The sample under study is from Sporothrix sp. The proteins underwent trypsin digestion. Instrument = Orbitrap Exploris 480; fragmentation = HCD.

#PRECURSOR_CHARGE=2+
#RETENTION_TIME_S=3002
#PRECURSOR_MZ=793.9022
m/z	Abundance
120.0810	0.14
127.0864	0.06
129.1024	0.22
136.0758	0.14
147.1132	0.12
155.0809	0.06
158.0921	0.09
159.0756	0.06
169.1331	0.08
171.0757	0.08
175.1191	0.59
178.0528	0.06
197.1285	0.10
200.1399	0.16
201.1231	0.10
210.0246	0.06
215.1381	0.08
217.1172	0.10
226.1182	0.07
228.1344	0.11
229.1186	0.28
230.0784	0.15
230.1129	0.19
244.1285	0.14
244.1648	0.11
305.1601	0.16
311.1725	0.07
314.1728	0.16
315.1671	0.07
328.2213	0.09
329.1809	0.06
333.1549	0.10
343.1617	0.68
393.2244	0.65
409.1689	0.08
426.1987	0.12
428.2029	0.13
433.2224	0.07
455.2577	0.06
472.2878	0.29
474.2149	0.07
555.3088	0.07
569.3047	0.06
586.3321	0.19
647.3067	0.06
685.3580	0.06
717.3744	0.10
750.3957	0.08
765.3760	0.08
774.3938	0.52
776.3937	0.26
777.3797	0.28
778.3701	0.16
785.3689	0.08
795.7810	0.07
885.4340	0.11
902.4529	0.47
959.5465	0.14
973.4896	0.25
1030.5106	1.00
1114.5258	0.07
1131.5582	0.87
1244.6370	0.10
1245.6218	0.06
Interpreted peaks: nothing assigned
Plausible peptides: none found